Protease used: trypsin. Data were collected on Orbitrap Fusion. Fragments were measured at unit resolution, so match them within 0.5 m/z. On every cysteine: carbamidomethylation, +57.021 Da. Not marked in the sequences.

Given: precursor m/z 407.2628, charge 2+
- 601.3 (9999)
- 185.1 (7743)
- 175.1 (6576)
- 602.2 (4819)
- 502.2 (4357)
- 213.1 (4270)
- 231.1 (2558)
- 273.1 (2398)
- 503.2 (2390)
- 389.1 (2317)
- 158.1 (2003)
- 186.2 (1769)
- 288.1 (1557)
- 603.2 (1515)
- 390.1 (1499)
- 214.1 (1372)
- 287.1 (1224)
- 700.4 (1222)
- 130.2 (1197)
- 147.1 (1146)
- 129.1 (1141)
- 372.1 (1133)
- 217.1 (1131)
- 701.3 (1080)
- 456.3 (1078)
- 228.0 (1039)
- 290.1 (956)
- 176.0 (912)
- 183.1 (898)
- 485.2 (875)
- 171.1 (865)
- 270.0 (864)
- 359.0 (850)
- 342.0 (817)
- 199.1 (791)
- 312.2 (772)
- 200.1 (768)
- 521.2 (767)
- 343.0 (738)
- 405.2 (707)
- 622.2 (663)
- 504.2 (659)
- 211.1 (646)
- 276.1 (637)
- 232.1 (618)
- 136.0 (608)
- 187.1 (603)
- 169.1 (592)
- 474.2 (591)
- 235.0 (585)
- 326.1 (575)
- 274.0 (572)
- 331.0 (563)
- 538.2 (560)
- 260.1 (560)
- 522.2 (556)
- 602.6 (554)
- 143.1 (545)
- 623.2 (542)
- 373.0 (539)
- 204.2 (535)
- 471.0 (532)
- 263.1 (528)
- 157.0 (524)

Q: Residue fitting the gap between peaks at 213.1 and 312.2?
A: The gap comes to 99.1. The residue that fits is valine (V), residue mass 99.1.

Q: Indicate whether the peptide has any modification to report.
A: Negative.

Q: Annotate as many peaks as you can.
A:
y1 +R	175.1
y2 +D	290.1
y3 +V	389.1
y4 +L	502.2
y5 +V	601.3
y6 +V	700.4
b2 +LV	213.1
b3 +V	312.2
y1-H2O	157.0
y1-NH3	158.1
y2-NH3	273.1
y3-NH3	372.1
y4-NH3	485.2
a2	185.1
y5 isotope	602.2

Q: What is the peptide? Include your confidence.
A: LVVLVDR 0.99